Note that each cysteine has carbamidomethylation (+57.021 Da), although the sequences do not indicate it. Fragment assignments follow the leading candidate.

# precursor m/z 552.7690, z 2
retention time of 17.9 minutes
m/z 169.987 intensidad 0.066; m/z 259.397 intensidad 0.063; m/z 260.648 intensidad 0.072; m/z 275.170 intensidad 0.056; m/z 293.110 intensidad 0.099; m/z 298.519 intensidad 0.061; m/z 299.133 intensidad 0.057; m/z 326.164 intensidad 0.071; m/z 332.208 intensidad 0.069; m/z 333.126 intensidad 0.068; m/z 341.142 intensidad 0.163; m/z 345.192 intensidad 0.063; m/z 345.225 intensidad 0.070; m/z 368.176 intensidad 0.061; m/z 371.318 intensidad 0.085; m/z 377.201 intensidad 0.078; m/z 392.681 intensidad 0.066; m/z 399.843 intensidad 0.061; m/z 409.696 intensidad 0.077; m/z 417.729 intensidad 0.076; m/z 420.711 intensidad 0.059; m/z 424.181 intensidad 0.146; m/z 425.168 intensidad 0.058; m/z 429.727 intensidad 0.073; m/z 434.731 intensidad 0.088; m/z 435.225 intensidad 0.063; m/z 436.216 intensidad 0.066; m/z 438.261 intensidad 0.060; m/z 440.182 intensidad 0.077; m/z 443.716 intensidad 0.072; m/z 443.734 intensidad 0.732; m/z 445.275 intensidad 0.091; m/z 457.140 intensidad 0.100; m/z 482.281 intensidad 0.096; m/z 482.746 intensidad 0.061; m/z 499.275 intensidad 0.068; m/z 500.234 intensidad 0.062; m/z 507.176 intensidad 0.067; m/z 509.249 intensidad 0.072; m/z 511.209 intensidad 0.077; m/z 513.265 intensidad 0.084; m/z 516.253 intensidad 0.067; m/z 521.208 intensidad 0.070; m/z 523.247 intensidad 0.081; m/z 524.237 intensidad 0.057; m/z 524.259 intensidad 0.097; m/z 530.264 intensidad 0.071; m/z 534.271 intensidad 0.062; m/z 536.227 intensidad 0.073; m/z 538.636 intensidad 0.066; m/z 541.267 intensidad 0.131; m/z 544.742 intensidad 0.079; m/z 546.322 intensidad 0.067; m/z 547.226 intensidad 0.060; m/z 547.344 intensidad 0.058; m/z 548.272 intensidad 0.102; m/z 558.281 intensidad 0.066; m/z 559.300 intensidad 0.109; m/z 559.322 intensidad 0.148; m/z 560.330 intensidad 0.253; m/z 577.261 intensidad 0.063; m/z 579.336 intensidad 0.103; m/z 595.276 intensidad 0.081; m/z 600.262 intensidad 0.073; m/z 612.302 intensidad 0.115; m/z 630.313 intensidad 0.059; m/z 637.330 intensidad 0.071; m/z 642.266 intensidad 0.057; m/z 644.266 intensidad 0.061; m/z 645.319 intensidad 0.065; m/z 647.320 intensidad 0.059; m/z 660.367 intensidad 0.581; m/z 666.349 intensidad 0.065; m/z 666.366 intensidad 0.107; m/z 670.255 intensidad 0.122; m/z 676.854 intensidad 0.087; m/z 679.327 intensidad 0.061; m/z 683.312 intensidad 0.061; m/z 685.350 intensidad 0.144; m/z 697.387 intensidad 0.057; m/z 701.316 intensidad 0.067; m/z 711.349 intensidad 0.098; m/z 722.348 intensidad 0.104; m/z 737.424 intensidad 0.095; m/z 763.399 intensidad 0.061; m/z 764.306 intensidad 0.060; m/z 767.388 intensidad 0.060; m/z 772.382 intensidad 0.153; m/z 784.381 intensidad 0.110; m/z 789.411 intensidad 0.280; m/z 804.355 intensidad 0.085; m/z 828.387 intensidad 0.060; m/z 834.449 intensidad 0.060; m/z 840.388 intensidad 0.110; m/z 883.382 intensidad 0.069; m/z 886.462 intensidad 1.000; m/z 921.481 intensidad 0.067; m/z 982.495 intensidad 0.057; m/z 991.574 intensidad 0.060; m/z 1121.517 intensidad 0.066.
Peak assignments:
275.170 → y2
445.275 → y4
546.322 → y5
660.367 → y6
789.411 → y7
886.462 → y8
443.734 → y8^2
509.249 → y9^2
772.382 → y7-17
434.731 → y8-18^2
435.225 → y8-17^2
341.142 → int. PEN
Proposed peptide: SMPENTVAQK - almost certain
Modifications: none
Chemical formula: C45H77N13O17S
Precursor mass error: -4.2 ppm
Bonds covered: 7 of 9
Termini: one end was not made by the enzyme

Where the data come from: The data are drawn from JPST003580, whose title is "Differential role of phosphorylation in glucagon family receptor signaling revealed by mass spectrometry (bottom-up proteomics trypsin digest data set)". The specimen is from Homo sapiens. Recorded for this sample: strain: FreeStyle 293-F; material: cells; treatment: vehicle (DMSO); time: 10 min. Digested with trypsin.